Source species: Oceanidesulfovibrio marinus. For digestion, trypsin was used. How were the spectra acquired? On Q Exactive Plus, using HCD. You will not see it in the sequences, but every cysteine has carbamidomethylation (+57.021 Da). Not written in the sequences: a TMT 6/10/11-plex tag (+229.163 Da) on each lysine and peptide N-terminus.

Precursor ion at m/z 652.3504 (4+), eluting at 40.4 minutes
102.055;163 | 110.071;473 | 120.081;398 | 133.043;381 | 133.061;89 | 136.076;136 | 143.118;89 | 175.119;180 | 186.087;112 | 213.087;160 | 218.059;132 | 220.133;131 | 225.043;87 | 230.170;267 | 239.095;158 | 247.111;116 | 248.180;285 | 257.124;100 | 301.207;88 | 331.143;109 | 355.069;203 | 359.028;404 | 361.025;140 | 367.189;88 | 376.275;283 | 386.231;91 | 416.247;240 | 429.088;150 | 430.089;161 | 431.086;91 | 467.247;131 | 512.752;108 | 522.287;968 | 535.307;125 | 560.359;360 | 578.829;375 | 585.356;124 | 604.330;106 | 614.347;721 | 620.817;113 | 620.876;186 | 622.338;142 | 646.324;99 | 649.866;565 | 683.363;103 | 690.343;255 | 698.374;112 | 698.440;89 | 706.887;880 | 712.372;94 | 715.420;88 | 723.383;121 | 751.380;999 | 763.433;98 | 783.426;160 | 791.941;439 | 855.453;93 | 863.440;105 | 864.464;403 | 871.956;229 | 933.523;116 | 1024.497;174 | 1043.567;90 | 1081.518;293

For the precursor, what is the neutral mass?
2605.372 Da, where the mass equals 4 times (m/z − 1.00728).

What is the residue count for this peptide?
A total of 20 residues.

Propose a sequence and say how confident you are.
AFSSEICGLNAAIPDRDPSK
Reliability: 0.99

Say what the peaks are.
376.28	y1
560.36	y3
416.25	y5++
1043.57	y7
522.29	y7++
578.83	y8++
614.35	y9++
649.87	y10++
706.89	y11++
763.43	y12++
791.94	y13++
871.96	y14++
301.21	b1
535.31	b3
622.34	b4
751.38	b5
864.46	b6
1024.50	b7
1081.52	b8
698.37	y11-NH3++
783.43	y13-NH3++
863.44	y14-NH3++
604.33	b4-H2O
723.38	a5
186.09	NA internal
213.09	PD internal
218.06	CG internal
257.12	NAA internal
331.14	ICG internal
102.06	immonium E
120.08	immonium F
133.04	immonium C(cam)
230.17	tag ion

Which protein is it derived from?
Glutamate synthase (DQK91_01375, A0A6P1ZLE9), residues 325 to 344.

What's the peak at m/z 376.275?
The signal at m/z 376.275 is annotated y1: the last residue (K), charge 1+.

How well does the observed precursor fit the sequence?
The mass error is +5.7 ppm, as the calculated m/z is 652.3467.

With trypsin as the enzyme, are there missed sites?
Missed cleavage count: 1; located after R16.